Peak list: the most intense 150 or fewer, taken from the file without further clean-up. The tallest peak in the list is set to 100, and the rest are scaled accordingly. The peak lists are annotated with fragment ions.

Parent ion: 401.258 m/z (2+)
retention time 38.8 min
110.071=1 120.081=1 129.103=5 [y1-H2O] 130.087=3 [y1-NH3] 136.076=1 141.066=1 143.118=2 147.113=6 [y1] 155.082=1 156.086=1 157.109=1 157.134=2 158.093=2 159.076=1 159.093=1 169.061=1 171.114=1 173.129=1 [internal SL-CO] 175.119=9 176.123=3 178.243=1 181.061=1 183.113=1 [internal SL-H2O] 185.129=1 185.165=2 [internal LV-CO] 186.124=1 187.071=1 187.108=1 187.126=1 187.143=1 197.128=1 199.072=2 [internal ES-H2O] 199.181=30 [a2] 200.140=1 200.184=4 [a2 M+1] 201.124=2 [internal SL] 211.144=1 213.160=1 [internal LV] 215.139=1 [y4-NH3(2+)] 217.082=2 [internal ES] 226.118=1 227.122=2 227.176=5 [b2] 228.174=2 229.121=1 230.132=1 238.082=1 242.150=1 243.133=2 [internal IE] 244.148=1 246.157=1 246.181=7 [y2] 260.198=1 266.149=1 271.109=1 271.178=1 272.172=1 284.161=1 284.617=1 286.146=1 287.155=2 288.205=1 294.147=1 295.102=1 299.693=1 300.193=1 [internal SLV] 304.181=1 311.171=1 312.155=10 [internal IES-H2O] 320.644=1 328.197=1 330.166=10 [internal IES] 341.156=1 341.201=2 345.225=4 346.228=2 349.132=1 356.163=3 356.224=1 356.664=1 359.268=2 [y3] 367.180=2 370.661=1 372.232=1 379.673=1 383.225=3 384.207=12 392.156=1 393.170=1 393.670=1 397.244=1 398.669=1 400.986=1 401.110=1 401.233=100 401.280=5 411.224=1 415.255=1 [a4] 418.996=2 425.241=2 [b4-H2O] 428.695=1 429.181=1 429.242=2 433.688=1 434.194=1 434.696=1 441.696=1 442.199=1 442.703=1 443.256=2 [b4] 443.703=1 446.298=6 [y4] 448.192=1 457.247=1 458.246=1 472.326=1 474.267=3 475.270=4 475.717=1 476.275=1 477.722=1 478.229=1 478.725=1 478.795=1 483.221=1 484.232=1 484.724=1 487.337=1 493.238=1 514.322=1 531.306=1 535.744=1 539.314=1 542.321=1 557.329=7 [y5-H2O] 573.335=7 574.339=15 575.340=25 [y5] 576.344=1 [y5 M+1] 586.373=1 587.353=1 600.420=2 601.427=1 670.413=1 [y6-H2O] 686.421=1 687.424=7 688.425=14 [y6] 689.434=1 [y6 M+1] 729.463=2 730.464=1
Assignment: LIESLVK - 0.99
Mods: none
Theoretical neutral mass: 800.5008 Da
Backbone bonds with an ion: 6 of 6
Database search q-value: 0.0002
Protein match: cGAS/DncV-like nucleotidyltransferase C-terminal helical domain-containing protein (Moth_0635, Q2RKS6)
Residues: 285-291
Protein's organism: Moorella thermoacetica
Residues whose order the peaks leave open: none

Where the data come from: This sample is of Moorella thermoacetica ATCC 39073 origin. Sample conditions: strain: ATCC 39073. The sample was digested using trypsin. Acquisition details: instrument Orbitrap Fusion Lumos, fragmentation HCD.